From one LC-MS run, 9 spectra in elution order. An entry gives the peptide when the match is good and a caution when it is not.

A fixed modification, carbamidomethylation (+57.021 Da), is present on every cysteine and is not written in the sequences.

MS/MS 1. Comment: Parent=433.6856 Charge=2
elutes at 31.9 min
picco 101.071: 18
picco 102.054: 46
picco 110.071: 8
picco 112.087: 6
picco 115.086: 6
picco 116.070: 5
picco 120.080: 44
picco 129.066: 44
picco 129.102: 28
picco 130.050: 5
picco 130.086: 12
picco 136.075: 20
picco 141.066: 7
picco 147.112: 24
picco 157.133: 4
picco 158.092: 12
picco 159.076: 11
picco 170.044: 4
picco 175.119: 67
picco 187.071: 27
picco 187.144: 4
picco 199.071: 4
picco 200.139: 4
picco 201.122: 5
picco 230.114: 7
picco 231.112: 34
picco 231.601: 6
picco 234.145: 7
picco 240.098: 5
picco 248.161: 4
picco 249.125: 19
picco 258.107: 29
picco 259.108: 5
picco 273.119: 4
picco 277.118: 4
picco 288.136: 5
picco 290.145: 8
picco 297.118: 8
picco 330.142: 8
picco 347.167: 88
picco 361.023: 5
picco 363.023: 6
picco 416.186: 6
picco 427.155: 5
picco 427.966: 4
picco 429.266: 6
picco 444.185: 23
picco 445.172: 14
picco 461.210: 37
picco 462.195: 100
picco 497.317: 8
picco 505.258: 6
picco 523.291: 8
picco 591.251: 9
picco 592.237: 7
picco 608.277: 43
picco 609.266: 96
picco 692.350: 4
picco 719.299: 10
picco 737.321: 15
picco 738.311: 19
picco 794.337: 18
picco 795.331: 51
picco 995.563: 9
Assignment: AGEFN[+0.9840]GDR
Conf.: 98%
Calculated mass: 865.3566 Da | Intensity explained: 67% | Bond coverage: 7 of 7
Marked peaks:
picco 101.071: 18 <a2>
picco 102.054: 46 <E immonium>
picco 110.071: 8 <?>
picco 112.087: 6 <R-NH3 immonium>
picco 115.086: 6 <?>
picco 116.070: 5 <?>
picco 120.080: 44 <F immonium>
picco 129.066: 44 <b2>
picco 129.102: 28 <?>
picco 130.050: 5 <?>
picco 130.086: 12 <?>
picco 136.075: 20 <?>
picco 141.066: 7 <?>
picco 147.112: 24 <?>
picco 157.133: 4 <?>
picco 158.092: 12 <y1-NH3>
picco 159.076: 11 <internal GE-CO>
picco 170.044: 4 <?>
picco 175.119: 67 <y1>
picco 187.071: 27 <internal GE>
picco 187.144: 4 <?>
picco 199.071: 4 <?>
picco 200.139: 4 <?>
picco 201.122: 5 <?>
picco 230.114: 7 <a3>
picco 231.112: 34 <?>
picco 231.601: 6 <y4^2>
picco 234.145: 7 <?>
picco 240.098: 5 <b3-H2O>
picco 248.161: 4 <?>
picco 249.125: 19 <internal EF-CO>
picco 258.107: 29 <b3>
picco 259.108: 5 <internal EF-H2O>
picco 273.119: 4 <y2-NH3>
picco 277.118: 4 <internal EF>
picco 288.136: 5 <?>
picco 290.145: 8 <y2>
picco 297.118: 8 <?>
picco 330.142: 8 <y3-NH3>
picco 347.167: 88 <y3>
picco 361.023: 5 <?>
picco 363.023: 6 <?>
picco 416.186: 6 <?>
picco 427.155: 5 <?>
picco 427.966: 4 <?>
picco 429.266: 6 <?>
picco 444.185: 23 <y4-H2O>
picco 445.172: 14 <y4-NH3>
picco 461.210: 37 <?>
picco 462.195: 100 <y4>
picco 497.317: 8 <?>
picco 505.258: 6 <?>
picco 523.291: 8 <?>
picco 591.251: 9 <y5-H2O>
picco 592.237: 7 <y5-NH3>
picco 608.277: 43 <?>
picco 609.266: 96 <y5>
picco 692.350: 4 <?>
picco 719.299: 10 <?>
picco 737.321: 15 <?>
picco 738.311: 19 <y6>
picco 794.337: 18 <?>
picco 795.331: 51 <y7>
picco 995.563: 9 <?>

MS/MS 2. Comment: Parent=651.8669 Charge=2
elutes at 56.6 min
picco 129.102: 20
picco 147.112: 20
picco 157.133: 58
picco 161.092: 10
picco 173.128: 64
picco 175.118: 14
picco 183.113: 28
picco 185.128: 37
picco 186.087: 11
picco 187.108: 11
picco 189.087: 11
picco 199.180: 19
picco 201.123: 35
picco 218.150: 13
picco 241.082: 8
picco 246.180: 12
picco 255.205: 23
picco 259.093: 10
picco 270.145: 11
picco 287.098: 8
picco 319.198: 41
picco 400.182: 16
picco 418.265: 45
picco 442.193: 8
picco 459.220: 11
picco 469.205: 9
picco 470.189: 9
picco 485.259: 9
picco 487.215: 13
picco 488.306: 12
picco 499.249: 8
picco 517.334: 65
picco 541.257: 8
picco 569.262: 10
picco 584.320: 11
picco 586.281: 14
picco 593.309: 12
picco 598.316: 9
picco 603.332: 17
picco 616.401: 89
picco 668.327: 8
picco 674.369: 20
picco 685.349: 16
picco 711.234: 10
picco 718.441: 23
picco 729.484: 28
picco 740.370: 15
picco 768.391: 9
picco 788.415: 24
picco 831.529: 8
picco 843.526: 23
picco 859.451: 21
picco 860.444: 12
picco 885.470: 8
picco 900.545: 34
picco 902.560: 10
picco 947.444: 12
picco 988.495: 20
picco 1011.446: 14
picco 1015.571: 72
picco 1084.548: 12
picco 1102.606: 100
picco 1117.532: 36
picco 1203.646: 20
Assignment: VTSN[+0.9840]GNIVVVTAK
Conf.: 99%
Calculated mass: 1301.7191 Da | Intensity explained: 56% | Bond coverage: 12 of 12
Marked peaks:
picco 129.102: 20 <y1-H2O>
picco 147.112: 20 <y1>
picco 157.133: 58 <?>
picco 161.092: 10 <internal TS-CO>
picco 173.128: 64 <a2>
picco 175.118: 14 <?>
picco 183.113: 28 <b2-H2O>
picco 185.128: 37 <?>
picco 186.087: 11 <?>
picco 187.108: 11 <?>
picco 189.087: 11 <internal TS>
picco 199.180: 19 <?>
picco 201.123: 35 <b2>
picco 218.150: 13 <y2>
picco 241.082: 8 <?>
picco 246.180: 12 <?>
picco 255.205: 23 <?>
picco 259.093: 10 <?>
picco 270.145: 11 <b3-H2O>
picco 287.098: 8 <internal N[+0.9840]GN>
picco 319.198: 41 <y3>
picco 400.182: 16 <internal N[+0.9840]GNI>
picco 418.265: 45 <y4>
picco 442.193: 8 <b5-H2O>
picco 459.220: 11 <?>
picco 469.205: 9 <?>
picco 470.189: 9 <?>
picco 485.259: 9 <?>
picco 487.215: 13 <?>
picco 488.306: 12 <?>
picco 499.249: 8 <?>
picco 517.334: 65 <y5>
picco 541.257: 8 <?>
picco 569.262: 10 <?>
picco 584.320: 11 <?>
picco 586.281: 14 <?>
picco 593.309: 12 <?>
picco 598.316: 9 <?>
picco 603.332: 17 <?>
picco 616.401: 89 <y6>
picco 668.327: 8 <?>
picco 674.369: 20 <?>
picco 685.349: 16 <?>
picco 711.234: 10 <?>
picco 718.441: 23 <?>
picco 729.484: 28 <y7>
picco 740.370: 15 <?>
picco 768.391: 9 <b8-H2O>
picco 788.415: 24 <?>
picco 831.529: 8 <?>
picco 843.526: 23 <y8>
picco 859.451: 21 <?>
picco 860.444: 12 <?>
picco 885.470: 8 <b9>
picco 900.545: 34 <y9>
picco 902.560: 10 <?>
picco 947.444: 12 <?>
picco 988.495: 20 <?>
picco 1011.446: 14 <?>
picco 1015.571: 72 <y10>
picco 1084.548: 12 <?>
picco 1102.606: 100 <y11>
picco 1117.532: 36 <?>
picco 1203.646: 20 <y12>

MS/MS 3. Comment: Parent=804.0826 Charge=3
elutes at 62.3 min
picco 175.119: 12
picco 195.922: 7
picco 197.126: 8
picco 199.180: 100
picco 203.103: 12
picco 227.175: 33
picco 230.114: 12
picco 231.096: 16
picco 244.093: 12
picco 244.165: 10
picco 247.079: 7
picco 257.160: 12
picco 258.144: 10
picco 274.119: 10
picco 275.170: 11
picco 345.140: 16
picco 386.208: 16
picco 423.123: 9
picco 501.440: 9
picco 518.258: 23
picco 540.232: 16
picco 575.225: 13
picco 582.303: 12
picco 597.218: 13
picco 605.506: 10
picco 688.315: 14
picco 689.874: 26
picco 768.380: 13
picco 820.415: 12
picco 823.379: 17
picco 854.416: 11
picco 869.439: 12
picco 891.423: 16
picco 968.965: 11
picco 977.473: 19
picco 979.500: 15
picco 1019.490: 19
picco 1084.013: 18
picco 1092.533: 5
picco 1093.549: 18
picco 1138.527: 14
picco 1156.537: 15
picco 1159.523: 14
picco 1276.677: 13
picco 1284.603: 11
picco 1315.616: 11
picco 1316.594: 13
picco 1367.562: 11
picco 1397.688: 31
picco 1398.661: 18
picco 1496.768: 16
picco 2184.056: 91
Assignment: IITETQDIVLQHQTHINEQK, carrying a sodium ion in place of a proton (+21.982 Da) at an undetermined site
Conf.: 90%
Marked peaks:
picco 175.119: 12 <?>
picco 195.922: 7 <?>
picco 197.126: 8 <?>
picco 199.180: 100 <a2>
picco 203.103: 12 <internal TE-CO>
picco 227.175: 33 <b2>
picco 230.114: 12 <internal TQ>
picco 231.096: 16 <internal TE>
picco 244.093: 12 <internal QD>
picco 244.165: 10 <?>
picco 247.079: 7 <?>
picco 257.160: 12 <y2-H2O>
picco 258.144: 10 <y2-NH3>
picco 274.119: 10 <?>
picco 275.170: 11 <y2>
picco 345.140: 16 <internal TQD>
picco 386.208: 16 <?>
picco 423.123: 9 <?>
picco 501.440: 9 <?>
picco 518.258: 23 <?>
picco 540.232: 16 <y4>
picco 575.225: 13 <?>
picco 582.303: 12 <?>
picco 597.218: 13 <?>
picco 605.506: 10 <?>
picco 688.315: 14 <?>
picco 689.874: 26 <?>
picco 768.380: 13 <?>
picco 820.415: 12 <?>
picco 823.379: 17 <?>
picco 854.416: 11 <y14-NH3^2>
picco 869.439: 12 <?>
picco 891.423: 16 <y7>
picco 968.965: 11 <y16-NH3^2>
picco 977.473: 19 <y16^2>
picco 979.500: 15 <?>
picco 1019.490: 19 <y8>
picco 1084.013: 18 <y18-NH3^2>
picco 1092.533: 5 <y18^2>
picco 1093.549: 18 <?>
picco 1138.527: 14 <y9-H2O>
picco 1156.537: 15 <y9>
picco 1159.523: 14 <?>
picco 1276.677: 13 <?>
picco 1284.603: 11 <y10>
picco 1315.616: 11 <?>
picco 1316.594: 13 <?>
picco 1367.562: 11 <?>
picco 1397.688: 31 <y11>
picco 1398.661: 18 <?>
picco 1496.768: 16 <y12>
picco 2184.056: 91 <y18>

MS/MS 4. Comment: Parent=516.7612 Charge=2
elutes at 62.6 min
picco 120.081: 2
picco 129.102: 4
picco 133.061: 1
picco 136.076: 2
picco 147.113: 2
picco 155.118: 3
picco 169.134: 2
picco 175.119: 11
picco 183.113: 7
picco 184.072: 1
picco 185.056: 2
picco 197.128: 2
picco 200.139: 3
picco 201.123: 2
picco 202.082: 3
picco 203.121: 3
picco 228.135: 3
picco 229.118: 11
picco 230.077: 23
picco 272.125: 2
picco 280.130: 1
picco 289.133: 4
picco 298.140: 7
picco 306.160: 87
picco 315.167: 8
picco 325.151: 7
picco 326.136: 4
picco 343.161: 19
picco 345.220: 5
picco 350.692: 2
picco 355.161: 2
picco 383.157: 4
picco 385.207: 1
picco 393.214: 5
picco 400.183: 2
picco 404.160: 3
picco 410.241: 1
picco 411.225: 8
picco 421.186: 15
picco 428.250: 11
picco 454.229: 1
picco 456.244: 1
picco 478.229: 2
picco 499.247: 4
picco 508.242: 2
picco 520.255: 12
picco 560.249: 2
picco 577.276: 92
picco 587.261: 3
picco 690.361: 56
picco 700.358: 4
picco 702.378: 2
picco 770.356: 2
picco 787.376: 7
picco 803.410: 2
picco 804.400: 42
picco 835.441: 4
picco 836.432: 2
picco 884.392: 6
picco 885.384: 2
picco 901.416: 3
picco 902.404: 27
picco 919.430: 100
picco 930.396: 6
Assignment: LN[+0.9840]NLGVDMR
Conf.: 99%
Calculated mass: 1031.5070 Da | Intensity explained: 84% | Bond coverage: 8 of 8
Marked peaks:
picco 120.081: 2 <?>
picco 129.102: 4 <?>
picco 133.061: 1 <?>
picco 136.076: 2 <?>
picco 147.113: 2 <?>
picco 155.118: 3 <?>
picco 169.134: 2 <?>
picco 175.119: 11 <y1>
picco 183.113: 7 <?>
picco 184.072: 1 <?>
picco 185.056: 2 <?>
picco 197.128: 2 <?>
picco 200.139: 3 <internal NL-CO>
picco 201.123: 2 <a2>
picco 202.082: 3 <internal N[+0.9840]N-CO>
picco 203.121: 3 <?>
picco 228.135: 3 <internal NL>
picco 229.118: 11 <b2>
picco 230.077: 23 <internal N[+0.9840]N>
picco 272.125: 2 <internal GVD>
picco 280.130: 1 <?>
picco 289.133: 4 <y2-NH3>
picco 298.140: 7 <?>
picco 306.160: 87 <y2>
picco 315.167: 8 <a3>
picco 325.151: 7 <b3-H2O>
picco 326.136: 4 <b3-NH3>
picco 343.161: 19 <b3>
picco 345.220: 5 <?>
picco 350.692: 2 <?>
picco 355.161: 2 <?>
picco 383.157: 4 <?>
picco 385.207: 1 <internal LGVD>
picco 393.214: 5 <?>
picco 400.183: 2 <internal N[+0.9840]NLG>
picco 404.160: 3 <y3-NH3>
picco 410.241: 1 <?>
picco 411.225: 8 <?>
picco 421.186: 15 <y3>
picco 428.250: 11 <a4>
picco 454.229: 1 <?>
picco 456.244: 1 <b4>
picco 478.229: 2 <?>
picco 499.247: 4 <?>
picco 508.242: 2 <p-NH3^2>
picco 520.255: 12 <y4>
picco 560.249: 2 <y5-NH3>
picco 577.276: 92 <y5>
picco 587.261: 3 <?>
picco 690.361: 56 <y6>
picco 700.358: 4 <?>
picco 702.378: 2 <?>
picco 770.356: 2 <?>
picco 787.376: 7 <y7-NH3>
picco 803.410: 2 <?>
picco 804.400: 42 <y7>
picco 835.441: 4 <?>
picco 836.432: 2 <?>
picco 884.392: 6 <?>
picco 885.384: 2 <?>
picco 901.416: 3 <y8-H2O>
picco 902.404: 27 <y8-NH3>
picco 919.430: 100 <y8>
picco 930.396: 6 <?>

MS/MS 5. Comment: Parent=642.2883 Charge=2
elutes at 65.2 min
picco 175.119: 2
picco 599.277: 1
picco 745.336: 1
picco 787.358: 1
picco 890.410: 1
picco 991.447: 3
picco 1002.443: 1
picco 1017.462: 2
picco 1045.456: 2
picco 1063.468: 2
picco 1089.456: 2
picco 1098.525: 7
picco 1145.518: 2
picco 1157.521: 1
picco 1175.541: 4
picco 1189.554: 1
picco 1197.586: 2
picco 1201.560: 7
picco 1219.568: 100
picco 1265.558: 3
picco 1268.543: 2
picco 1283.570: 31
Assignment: no peptide assigned

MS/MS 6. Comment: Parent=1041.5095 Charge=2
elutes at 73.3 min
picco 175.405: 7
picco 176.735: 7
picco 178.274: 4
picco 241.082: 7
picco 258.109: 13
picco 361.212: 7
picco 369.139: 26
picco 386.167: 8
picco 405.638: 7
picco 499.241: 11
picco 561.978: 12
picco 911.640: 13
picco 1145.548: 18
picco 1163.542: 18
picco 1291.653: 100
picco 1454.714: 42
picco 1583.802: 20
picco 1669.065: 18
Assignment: QEQLEYPGVQVQSVNVDK with a sodium ion in place of a proton (+21.982 Da) (unlocalised)
Conf.: 40%
Marked peaks:
picco 175.405: 7 <?>
picco 176.735: 7 <?>
picco 178.274: 4 <?>
picco 241.082: 7 <b2-NH3>
picco 258.109: 13 <b2>
picco 361.212: 7 <?>
picco 369.139: 26 <b3-NH3>
picco 386.167: 8 <b3>
picco 405.638: 7 <?>
picco 499.241: 11 <b4>
picco 561.978: 12 <?>
picco 911.640: 13 <?>
picco 1145.548: 18 <?>
picco 1163.542: 18 <?>
picco 1291.653: 100 <y12>
picco 1454.714: 42 <y13>
picco 1583.802: 20 <?>
picco 1669.065: 18 <?>

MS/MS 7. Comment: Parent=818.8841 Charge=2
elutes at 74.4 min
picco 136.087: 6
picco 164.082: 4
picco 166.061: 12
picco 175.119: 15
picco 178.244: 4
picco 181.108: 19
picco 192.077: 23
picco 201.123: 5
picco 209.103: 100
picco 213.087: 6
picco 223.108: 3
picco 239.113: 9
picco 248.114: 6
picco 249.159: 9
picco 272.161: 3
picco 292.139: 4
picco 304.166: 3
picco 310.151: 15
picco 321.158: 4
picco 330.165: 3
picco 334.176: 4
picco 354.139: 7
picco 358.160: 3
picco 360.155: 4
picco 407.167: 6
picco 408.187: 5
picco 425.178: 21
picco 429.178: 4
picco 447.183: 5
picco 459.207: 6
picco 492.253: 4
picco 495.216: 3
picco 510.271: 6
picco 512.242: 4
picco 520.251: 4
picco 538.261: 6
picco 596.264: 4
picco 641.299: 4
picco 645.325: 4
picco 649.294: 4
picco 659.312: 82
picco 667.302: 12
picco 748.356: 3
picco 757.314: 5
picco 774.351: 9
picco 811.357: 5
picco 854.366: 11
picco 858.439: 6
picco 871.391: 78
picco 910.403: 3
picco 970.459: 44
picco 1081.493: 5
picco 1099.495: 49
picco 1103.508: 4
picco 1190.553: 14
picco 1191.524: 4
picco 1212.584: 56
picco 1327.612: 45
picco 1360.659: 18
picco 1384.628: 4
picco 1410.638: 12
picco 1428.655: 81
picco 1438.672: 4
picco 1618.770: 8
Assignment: AHTDIEVPDFSSYR
Conf.: 99%
Calculated mass: 1635.7529 Da | Intensity explained: 81% | Bond coverage: 10 of 13 | Cleavage: one end was not made by the enzyme
Marked peaks:
picco 136.087: 6 <?>
picco 164.082: 4 <?>
picco 166.061: 12 <?>
picco 175.119: 15 <y1>
picco 178.244: 4 <?>
picco 181.108: 19 <a2>
picco 192.077: 23 <?>
picco 201.123: 5 <?>
picco 209.103: 100 <b2>
picco 213.087: 6 <internal PD>
picco 223.108: 3 <?>
picco 239.113: 9 <internal HT>
picco 248.114: 6 <?>
picco 249.159: 9 <?>
picco 272.161: 3 <?>
picco 292.139: 4 <b3-H2O>
picco 304.166: 3 <?>
picco 310.151: 15 <b3>
picco 321.158: 4 <y2-NH3>
picco 330.165: 3 <internal TDI>
picco 334.176: 4 <?>
picco 354.139: 7 <internal HTD>
picco 358.160: 3 <internal DIE>
picco 360.155: 4 <internal PDF>
picco 407.167: 6 <b4-H2O>
picco 408.187: 5 <y3-NH3>
picco 425.178: 21 <b4>
picco 429.178: 4 <?>
picco 447.183: 5 <internal PDFS>
picco 459.207: 6 <internal TDIE>
picco 492.253: 4 <?>
picco 495.216: 3 <y4-NH3>
picco 510.271: 6 <?>
picco 512.242: 4 <y4>
picco 520.251: 4 <b5-H2O>
picco 538.261: 6 <b5>
picco 596.264: 4 <?>
picco 641.299: 4 <y5-H2O>
picco 645.325: 4 <?>
picco 649.294: 4 <b6-H2O>
picco 659.312: 82 <y5>
picco 667.302: 12 <b6>
picco 748.356: 3 <b7-H2O>
picco 757.314: 5 <y6-NH3>
picco 774.351: 9 <y6>
picco 811.357: 5 <?>
picco 854.366: 11 <y7-NH3>
picco 858.439: 6 <?>
picco 871.391: 78 <y7>
picco 910.403: 3 <?>
picco 970.459: 44 <y8>
picco 1081.493: 5 <y9-H2O>
picco 1099.495: 49 <y9>
picco 1103.508: 4 <?>
picco 1190.553: 14 <?>
picco 1191.524: 4 <?>
picco 1212.584: 56 <y10>
picco 1327.612: 45 <y11>
picco 1360.659: 18 <?>
picco 1384.628: 4 <?>
picco 1410.638: 12 <y12-H2O>
picco 1428.655: 81 <y12>
picco 1438.672: 4 <?>
picco 1618.770: 8 <?>

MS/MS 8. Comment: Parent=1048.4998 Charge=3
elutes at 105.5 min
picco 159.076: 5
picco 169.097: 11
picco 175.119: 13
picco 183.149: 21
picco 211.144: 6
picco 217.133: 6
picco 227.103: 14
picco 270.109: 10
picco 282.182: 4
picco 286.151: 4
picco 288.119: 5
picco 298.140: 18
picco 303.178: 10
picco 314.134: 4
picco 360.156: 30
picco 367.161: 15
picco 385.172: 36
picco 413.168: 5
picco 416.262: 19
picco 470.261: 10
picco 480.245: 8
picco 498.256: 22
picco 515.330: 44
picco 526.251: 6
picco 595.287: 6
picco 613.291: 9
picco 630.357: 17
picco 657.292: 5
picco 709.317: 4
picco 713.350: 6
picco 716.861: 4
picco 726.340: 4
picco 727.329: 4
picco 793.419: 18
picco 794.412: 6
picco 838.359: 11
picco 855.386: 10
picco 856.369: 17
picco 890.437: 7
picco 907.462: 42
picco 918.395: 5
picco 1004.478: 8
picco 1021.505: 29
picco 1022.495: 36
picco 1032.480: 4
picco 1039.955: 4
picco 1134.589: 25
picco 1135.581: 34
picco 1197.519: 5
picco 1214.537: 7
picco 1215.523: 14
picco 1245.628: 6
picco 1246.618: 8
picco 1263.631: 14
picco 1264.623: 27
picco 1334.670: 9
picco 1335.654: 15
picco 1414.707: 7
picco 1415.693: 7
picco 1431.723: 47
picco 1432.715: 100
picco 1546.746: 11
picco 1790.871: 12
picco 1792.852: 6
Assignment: ASEPIPTGELN[+0.9840]NEPFDPAELNNYDVLQR
Conf.: 50%
Not ruled out: ASEPIPTGELNN[+0.9840]EPFDPAELNNYDVLQR (prob. 40%)
Marked peaks for the leading candidate:
picco 159.076: 5 <b2>
picco 169.097: 11 <internal PA>
picco 175.119: 13 <y1>
picco 183.149: 21 <internal PI-CO>
picco 211.144: 6 <internal PI>
picco 217.133: 6 <?>
picco 227.103: 14 <internal EP>
picco 270.109: 10 <b3-H2O>
picco 282.182: 4 <?>
picco 286.151: 4 <y2-NH3>
picco 288.119: 5 <b3>
picco 298.140: 18 <internal PAE>
picco 303.178: 10 <y2>
picco 314.134: 4 <internal SEP>
picco 360.156: 30 <internal PFD>
picco 367.161: 15 <b4-H2O>
picco 385.172: 36 <b4>
picco 413.168: 5 <internal DPAE>
picco 416.262: 19 <y3>
picco 470.261: 10 <a5>
picco 480.245: 8 <b5-H2O>
picco 498.256: 22 <b5>
picco 515.330: 44 <y4>
picco 526.251: 6 <?>
picco 595.287: 6 <?>
picco 613.291: 9 <?>
picco 630.357: 17 <y5>
picco 657.292: 5 <internal PFDPAE>
picco 709.317: 4 <?>
picco 713.350: 6 <?>
picco 716.861: 4 <?>
picco 726.340: 4 <?>
picco 727.329: 4 <?>
picco 793.419: 18 <y6>
picco 794.412: 6 <?>
picco 838.359: 11 <?>
picco 855.386: 10 <?>
picco 856.369: 17 <?>
picco 890.437: 7 <y7-NH3>
picco 907.462: 42 <y7>
picco 918.395: 5 <?>
picco 1004.478: 8 <y8-NH3>
picco 1021.505: 29 <y8>
picco 1022.495: 36 <?>
picco 1032.480: 4 <?>
picco 1039.955: 4 <?>
picco 1134.589: 25 <y9>
picco 1135.581: 34 <?>
picco 1197.519: 5 <?>
picco 1214.537: 7 <?>
picco 1215.523: 14 <?>
picco 1245.628: 6 <y10-H2O>
picco 1246.618: 8 <?>
picco 1263.631: 14 <y10>
picco 1264.623: 27 <?>
picco 1334.670: 9 <y11>
picco 1335.654: 15 <?>
picco 1414.707: 7 <y12-NH3>
picco 1415.693: 7 <?>
picco 1431.723: 47 <y12>
picco 1432.715: 100 <?>
picco 1546.746: 11 <y13>
picco 1790.871: 12 <y15>
picco 1792.852: 6 <?>

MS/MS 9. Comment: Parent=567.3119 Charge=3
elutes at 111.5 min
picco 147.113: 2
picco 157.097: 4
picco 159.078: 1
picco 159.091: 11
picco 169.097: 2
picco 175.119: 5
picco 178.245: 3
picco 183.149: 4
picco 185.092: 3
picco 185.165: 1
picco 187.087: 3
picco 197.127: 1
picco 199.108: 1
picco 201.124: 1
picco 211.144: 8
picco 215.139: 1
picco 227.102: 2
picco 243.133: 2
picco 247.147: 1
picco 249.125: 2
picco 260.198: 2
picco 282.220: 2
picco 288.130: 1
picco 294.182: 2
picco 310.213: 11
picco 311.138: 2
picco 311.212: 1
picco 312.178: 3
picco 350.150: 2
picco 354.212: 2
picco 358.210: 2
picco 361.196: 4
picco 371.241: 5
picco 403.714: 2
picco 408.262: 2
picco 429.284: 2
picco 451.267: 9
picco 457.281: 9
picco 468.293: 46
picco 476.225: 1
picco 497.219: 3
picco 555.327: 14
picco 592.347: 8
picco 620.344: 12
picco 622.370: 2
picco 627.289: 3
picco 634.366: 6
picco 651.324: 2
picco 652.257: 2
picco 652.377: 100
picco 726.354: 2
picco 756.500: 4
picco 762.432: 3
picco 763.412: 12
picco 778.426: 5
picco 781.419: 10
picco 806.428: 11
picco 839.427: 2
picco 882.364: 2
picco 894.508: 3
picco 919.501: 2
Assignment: PLVFYWLEPSPPVR
Conf.: 99%
Calculated mass: 1698.9134 Da | Intensity explained: 85% | Bond coverage: 11 of 13 | Cleavage: one end was not made by the enzyme
Marked peaks:
picco 147.113: 2 <?>
picco 157.097: 4 <internal PS-CO>
picco 159.078: 1 <?>
picco 159.091: 11 <W immonium>
picco 169.097: 2 <?>
picco 175.119: 5 <y1>
picco 178.245: 3 <?>
picco 183.149: 4 <a2>
picco 185.092: 3 <internal PS>
picco 185.165: 1 <?>
picco 187.087: 3 <?>
picco 197.127: 1 <internal PV>
picco 199.108: 1 <internal EP-CO>
picco 201.124: 1 <?>
picco 211.144: 8 <b2>
picco 215.139: 1 <internal LE-CO>
picco 227.102: 2 <internal EP>
picco 243.133: 2 <internal LE>
picco 247.147: 1 <?>
picco 249.125: 2 <?>
picco 260.198: 2 <?>
picco 282.220: 2 <a3>
picco 288.130: 1 <?>
picco 294.182: 2 <internal PPV>
picco 310.213: 11 <b3>
picco 311.138: 2 <internal FY>
picco 311.212: 1 <?>
picco 312.178: 3 <?>
picco 350.150: 2 <internal YW>
picco 354.212: 2 <y3-NH3>
picco 358.210: 2 <?>
picco 361.196: 4 <?>
picco 371.241: 5 <y3>
picco 403.714: 2 <?>
picco 408.262: 2 <?>
picco 429.284: 2 <a4>
picco 451.267: 9 <y4-NH3>
picco 457.281: 9 <b4>
picco 468.293: 46 <y4>
picco 476.225: 1 <?>
picco 497.219: 3 <internal FYW>
picco 555.327: 14 <y5>
picco 592.347: 8 <a5>
picco 620.344: 12 <b5>
picco 622.370: 2 <?>
picco 627.289: 3 <?>
picco 634.366: 6 <y6-H2O>
picco 651.324: 2 <?>
picco 652.257: 2 <?>
picco 652.377: 100 <y6>
picco 726.354: 2 <?>
picco 756.500: 4 <?>
picco 762.432: 3 <?>
picco 763.412: 12 <y7-H2O>
picco 778.426: 5 <a6>
picco 781.419: 10 <y7>
picco 806.428: 11 <b6>
picco 839.427: 2 <?>
picco 882.364: 2 <?>
picco 894.508: 3 <y8>
picco 919.501: 2 <b7>

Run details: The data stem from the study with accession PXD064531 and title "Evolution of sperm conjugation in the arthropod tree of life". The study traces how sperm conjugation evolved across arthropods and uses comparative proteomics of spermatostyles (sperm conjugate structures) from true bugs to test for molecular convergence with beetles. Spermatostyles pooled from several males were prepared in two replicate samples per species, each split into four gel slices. The sample: organism: Cuerna striata; material: spermatostyles (pooled from several males); extract: SDS-PAGE gel slice, in-gel tryptic digest; fraction: gel slice 3. The protein sample was treated with trypsin for digestion. Mass spectrometer used: Orbitrap Fusion Lumos.